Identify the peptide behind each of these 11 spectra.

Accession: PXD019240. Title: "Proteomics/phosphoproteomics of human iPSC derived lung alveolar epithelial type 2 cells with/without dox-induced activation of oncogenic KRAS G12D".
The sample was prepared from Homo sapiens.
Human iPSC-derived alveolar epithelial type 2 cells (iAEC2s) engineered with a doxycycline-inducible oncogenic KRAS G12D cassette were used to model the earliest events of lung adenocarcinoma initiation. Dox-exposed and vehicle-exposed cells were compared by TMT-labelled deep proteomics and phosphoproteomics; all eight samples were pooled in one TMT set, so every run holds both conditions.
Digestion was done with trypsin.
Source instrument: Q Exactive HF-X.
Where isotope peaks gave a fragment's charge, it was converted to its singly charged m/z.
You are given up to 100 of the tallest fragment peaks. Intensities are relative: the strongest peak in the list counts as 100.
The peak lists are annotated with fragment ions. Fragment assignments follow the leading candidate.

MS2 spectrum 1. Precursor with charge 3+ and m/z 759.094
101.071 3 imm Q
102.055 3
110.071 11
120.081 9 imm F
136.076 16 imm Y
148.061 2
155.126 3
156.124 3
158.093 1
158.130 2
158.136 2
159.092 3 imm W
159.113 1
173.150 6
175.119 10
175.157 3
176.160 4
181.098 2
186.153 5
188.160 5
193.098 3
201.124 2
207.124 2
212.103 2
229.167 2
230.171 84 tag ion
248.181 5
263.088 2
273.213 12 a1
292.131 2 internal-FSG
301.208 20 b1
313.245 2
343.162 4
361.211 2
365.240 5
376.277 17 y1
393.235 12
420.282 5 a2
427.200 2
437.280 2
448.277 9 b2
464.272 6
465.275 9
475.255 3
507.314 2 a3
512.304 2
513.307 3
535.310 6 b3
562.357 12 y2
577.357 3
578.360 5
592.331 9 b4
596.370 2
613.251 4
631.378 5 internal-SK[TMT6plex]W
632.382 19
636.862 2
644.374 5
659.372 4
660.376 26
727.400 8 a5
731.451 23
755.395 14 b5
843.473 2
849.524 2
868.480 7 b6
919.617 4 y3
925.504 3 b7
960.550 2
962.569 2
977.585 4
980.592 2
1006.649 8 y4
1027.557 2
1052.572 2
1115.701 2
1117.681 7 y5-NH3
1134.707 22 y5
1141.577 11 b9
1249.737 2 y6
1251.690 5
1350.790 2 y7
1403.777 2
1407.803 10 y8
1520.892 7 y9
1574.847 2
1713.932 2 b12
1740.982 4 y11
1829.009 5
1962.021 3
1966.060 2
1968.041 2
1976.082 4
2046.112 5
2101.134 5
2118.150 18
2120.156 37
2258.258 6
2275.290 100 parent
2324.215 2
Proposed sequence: [TMT6plex]-AFSGYLGTDQSK[TMT6plex]WK[TMT6plex]
Match probability: 99%
Species: Homo sapiens; Precursor neutral mass: 2274.260 Da; Order taken from the database: none

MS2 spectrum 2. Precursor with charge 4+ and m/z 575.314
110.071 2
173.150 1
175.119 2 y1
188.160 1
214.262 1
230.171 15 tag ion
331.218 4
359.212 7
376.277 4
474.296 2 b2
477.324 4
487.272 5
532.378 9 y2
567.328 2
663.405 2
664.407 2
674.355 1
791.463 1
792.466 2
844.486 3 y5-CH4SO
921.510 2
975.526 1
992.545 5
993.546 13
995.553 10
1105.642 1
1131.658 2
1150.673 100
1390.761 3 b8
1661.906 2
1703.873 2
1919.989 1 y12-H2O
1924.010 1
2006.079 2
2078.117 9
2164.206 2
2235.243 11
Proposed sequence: [TMT6plex]-MILGNK[TMT6plex]C[Carbamidomethyl]DM[Oxidation]NDK[TMT6plex]R
Match probability: 90%
Species: Homo sapiens; Precursor neutral mass: 2297.227 Da; Order taken from the database: M1-I2, L3-D8, M9-D11

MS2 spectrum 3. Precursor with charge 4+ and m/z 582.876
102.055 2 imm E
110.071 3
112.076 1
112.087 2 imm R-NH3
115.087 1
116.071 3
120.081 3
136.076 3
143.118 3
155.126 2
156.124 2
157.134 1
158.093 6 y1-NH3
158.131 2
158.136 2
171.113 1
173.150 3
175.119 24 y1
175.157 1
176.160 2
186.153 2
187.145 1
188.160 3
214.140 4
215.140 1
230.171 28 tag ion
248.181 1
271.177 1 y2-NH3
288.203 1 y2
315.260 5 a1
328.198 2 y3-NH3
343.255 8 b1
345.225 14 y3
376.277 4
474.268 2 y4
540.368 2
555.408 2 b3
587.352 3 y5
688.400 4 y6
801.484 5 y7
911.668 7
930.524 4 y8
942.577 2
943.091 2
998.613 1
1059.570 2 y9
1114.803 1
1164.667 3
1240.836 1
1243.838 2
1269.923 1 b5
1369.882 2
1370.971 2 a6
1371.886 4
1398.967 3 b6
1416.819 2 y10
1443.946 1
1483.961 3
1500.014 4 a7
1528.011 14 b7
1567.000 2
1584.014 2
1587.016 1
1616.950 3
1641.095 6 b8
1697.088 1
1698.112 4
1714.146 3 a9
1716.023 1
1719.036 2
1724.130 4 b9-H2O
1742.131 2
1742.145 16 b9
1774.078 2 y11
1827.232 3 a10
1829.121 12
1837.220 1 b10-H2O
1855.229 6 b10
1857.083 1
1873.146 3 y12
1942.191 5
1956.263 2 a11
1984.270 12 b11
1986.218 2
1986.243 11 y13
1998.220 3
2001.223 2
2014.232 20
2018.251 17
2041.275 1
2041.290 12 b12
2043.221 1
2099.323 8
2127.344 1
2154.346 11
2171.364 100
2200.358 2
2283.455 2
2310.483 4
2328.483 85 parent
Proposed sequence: [TMT6plex]-ILVK[TMT6plex]K[TMT6plex]EELTLEGIR
Match probability: 99%
Species: Homo sapiens; Precursor neutral mass: 2327.475 Da; Order taken from the database: none

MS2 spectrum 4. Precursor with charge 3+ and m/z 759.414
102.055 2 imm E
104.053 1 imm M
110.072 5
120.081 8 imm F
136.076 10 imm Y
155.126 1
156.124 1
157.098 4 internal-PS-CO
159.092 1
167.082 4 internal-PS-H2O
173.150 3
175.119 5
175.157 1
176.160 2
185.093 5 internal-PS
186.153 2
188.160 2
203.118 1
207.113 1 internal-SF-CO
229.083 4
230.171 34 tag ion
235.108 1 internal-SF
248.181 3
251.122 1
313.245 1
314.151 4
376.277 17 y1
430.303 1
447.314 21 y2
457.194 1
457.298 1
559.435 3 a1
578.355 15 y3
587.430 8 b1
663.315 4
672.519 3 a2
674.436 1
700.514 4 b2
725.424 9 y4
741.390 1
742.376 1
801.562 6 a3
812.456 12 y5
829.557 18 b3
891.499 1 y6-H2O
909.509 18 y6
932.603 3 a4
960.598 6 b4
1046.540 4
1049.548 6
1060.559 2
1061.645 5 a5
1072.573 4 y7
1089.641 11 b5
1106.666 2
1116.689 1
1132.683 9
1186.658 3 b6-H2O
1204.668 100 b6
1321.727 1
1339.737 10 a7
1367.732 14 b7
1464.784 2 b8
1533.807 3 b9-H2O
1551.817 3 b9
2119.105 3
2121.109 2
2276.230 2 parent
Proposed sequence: [TMT6plex]-K[TMT6plex]LEMEDYPSFMAK[TMT6plex]
Match probability: 99%
Species: Homo sapiens; Precursor neutral mass: 2275.220 Da; Order taken from the database: none

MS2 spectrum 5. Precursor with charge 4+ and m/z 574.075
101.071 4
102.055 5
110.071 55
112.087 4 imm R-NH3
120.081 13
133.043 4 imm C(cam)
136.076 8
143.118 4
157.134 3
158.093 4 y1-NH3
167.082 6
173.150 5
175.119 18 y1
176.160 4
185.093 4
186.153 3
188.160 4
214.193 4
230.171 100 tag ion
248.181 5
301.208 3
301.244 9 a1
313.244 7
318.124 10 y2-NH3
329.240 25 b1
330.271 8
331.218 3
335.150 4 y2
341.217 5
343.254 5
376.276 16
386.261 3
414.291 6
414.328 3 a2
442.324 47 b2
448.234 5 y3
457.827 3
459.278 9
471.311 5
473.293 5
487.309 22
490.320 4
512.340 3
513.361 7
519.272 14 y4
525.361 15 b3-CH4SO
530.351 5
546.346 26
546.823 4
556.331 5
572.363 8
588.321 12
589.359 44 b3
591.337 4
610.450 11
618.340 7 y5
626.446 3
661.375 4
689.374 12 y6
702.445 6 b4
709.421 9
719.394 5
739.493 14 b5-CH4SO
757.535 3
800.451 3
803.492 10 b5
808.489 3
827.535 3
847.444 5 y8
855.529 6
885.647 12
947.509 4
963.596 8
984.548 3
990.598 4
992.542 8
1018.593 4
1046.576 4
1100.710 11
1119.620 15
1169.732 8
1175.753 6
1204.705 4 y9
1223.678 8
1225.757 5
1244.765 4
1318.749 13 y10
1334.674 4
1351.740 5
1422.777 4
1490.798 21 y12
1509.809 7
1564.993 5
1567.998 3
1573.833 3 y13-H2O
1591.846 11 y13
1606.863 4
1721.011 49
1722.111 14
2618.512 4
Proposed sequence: [TMT6plex]-VIM[Oxidation]ITGDNK[TMT6plex]GTAVAIC[Carbamidomethyl]R
Match probability: 99%
Species: Homo sapiens; Precursor neutral mass: 2292.271 Da; Order taken from the database: G6-D7, G10-T11

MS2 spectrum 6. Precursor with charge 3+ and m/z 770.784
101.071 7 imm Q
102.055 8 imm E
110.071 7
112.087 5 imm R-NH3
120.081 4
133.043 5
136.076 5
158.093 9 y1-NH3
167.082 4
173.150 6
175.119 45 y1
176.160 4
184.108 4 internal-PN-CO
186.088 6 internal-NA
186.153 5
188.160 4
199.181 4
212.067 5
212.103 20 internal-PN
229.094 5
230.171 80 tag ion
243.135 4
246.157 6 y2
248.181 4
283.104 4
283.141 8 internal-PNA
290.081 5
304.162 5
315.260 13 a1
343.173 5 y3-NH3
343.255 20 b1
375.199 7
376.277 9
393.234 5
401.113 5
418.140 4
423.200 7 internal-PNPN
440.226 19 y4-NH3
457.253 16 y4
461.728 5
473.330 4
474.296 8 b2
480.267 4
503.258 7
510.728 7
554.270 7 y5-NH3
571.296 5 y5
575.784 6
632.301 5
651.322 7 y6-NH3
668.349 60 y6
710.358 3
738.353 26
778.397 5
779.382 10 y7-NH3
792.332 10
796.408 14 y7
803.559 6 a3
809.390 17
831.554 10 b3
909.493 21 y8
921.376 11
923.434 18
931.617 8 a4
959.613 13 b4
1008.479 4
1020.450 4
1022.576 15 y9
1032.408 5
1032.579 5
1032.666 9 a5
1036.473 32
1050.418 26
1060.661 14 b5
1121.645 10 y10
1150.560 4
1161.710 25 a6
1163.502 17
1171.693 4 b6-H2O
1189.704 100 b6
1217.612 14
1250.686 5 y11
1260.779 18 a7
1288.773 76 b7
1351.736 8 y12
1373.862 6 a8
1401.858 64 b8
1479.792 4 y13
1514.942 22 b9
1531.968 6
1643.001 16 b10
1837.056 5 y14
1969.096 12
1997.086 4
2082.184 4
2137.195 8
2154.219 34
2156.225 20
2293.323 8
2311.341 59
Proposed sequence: [TMT6plex]-IMK[TMT6plex]QTEVLLQPNPNAR
Match probability: 99%
Species: Homo sapiens; Precursor neutral mass: 2309.330 Da; Order taken from the database: P13-N14

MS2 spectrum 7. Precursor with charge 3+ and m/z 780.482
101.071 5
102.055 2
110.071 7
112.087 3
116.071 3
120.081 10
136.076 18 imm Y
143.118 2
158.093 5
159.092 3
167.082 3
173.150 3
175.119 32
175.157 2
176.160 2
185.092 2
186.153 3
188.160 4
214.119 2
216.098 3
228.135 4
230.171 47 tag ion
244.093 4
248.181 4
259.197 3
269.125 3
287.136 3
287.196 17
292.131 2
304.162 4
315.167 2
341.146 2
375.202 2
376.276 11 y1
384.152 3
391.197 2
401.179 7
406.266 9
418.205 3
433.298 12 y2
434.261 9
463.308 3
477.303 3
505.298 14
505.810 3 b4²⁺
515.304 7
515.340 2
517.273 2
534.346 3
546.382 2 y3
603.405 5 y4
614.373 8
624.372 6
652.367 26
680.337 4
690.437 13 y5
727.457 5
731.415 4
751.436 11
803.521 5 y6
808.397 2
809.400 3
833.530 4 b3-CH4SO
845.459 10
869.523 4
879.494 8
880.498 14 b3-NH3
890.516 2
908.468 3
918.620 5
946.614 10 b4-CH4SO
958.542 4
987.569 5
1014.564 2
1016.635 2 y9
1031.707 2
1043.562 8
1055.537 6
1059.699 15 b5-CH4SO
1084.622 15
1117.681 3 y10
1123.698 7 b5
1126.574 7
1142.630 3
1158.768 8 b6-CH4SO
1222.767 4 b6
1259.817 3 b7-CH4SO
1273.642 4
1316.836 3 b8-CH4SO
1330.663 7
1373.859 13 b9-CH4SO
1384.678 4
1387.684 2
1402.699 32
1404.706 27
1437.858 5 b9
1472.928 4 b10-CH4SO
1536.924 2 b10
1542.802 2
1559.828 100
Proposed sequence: [TMT6plex]-M[Oxidation]K[TMT6plex]YILVTGGVISGIGK[TMT6plex]
Match probability: 90%
Precursor neutral mass: 2338.424 Da; Order taken from the database: M1-I4

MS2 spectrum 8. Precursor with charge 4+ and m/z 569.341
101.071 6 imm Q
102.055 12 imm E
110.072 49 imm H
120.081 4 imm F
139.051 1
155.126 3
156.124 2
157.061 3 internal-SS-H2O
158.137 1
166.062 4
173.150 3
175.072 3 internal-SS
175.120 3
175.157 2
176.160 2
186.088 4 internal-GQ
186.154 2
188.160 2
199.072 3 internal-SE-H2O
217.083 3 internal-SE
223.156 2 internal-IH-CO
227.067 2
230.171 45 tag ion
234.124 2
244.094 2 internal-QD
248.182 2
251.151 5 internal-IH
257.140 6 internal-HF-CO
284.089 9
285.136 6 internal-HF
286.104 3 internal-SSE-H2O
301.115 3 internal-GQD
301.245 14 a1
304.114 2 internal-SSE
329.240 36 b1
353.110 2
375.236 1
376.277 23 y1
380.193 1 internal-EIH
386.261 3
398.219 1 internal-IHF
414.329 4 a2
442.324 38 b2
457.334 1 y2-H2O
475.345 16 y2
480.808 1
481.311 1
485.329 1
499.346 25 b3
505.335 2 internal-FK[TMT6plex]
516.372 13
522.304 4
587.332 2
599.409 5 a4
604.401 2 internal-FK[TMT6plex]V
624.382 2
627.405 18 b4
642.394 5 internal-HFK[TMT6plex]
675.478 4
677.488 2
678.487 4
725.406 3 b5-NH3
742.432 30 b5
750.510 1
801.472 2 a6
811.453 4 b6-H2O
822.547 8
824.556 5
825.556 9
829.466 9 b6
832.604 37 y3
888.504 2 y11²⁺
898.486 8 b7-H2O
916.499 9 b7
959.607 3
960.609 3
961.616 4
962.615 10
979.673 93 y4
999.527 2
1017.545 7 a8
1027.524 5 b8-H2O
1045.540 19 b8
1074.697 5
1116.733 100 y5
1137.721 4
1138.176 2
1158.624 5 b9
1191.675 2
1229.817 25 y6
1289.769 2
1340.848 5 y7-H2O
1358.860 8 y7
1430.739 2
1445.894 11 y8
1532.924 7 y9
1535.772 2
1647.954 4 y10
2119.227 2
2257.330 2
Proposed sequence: [TMT6plex]-VIGQDSSEIHFK[TMT6plex]VK[TMT6plex]
Match probability: 99%
Precursor neutral mass: 2273.335 Da; Order taken from the database: none

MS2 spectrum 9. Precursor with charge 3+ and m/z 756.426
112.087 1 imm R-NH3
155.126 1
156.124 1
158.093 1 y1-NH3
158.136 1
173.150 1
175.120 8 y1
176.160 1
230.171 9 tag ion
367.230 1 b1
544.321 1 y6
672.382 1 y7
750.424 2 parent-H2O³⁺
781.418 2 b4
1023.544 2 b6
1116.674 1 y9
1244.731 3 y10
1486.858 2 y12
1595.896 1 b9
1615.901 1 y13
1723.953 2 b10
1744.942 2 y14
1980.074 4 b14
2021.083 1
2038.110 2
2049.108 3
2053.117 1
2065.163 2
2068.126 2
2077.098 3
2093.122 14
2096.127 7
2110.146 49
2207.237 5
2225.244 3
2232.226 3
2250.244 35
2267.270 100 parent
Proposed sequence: [TMT6plex]-HREELEQSK[TMT6plex]QAAGGLR
Match probability: 99%
Species: Homo sapiens; Precursor neutral mass: 2266.256 Da; Order taken from the database: L5-E6, S8-K9, A11-G14

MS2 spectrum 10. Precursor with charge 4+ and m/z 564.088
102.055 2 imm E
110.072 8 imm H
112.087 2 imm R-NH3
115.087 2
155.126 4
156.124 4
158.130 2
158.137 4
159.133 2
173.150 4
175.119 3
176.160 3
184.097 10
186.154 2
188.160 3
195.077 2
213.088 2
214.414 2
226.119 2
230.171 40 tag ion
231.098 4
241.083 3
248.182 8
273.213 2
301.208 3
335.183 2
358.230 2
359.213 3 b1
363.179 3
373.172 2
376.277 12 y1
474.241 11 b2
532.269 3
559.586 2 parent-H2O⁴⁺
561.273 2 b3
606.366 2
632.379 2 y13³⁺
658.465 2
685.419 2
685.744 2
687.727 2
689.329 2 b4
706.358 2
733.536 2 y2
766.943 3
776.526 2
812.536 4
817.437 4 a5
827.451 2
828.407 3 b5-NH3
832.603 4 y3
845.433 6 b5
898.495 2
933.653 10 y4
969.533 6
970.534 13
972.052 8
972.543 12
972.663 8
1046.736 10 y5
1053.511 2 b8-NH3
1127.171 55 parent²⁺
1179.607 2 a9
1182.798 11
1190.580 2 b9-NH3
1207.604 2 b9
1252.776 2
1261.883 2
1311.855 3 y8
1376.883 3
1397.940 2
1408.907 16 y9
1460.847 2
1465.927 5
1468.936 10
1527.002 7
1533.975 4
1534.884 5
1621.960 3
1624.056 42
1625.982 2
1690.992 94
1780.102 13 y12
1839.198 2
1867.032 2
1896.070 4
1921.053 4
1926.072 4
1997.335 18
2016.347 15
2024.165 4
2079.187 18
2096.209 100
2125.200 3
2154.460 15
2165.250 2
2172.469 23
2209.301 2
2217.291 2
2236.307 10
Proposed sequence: [TMT6plex]-EDSQRPGAHLTVK[TMT6plex]K[TMT6plex]
Match probability: 90%
Precursor neutral mass: 2252.323 Da; Order taken from the database: G7-H9

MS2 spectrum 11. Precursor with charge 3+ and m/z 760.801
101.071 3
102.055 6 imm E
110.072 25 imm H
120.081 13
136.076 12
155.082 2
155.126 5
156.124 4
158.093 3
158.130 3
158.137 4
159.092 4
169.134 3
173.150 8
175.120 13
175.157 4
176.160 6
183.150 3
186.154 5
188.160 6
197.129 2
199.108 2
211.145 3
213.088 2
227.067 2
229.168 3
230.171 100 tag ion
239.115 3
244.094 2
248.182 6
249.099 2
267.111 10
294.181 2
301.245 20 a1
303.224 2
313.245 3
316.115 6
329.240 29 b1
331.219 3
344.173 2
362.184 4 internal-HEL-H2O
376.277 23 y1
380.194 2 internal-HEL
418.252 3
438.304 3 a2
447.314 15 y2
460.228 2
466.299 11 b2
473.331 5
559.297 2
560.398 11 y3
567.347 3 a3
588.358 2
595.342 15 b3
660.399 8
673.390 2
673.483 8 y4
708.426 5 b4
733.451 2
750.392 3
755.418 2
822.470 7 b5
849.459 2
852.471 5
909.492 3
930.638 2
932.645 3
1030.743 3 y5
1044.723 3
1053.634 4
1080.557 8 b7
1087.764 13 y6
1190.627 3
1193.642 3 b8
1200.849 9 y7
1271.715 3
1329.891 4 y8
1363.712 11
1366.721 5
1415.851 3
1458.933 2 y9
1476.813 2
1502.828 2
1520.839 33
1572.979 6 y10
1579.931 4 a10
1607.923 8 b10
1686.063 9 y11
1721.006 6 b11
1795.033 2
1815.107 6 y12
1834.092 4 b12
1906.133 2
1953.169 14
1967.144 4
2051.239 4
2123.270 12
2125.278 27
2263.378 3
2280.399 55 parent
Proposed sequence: [TMT6plex]-VHELNEEIGK[TMT6plex]LLAK[TMT6plex]
Match probability: 99%
Precursor neutral mass: 2279.381 Da; Order taken from the database: none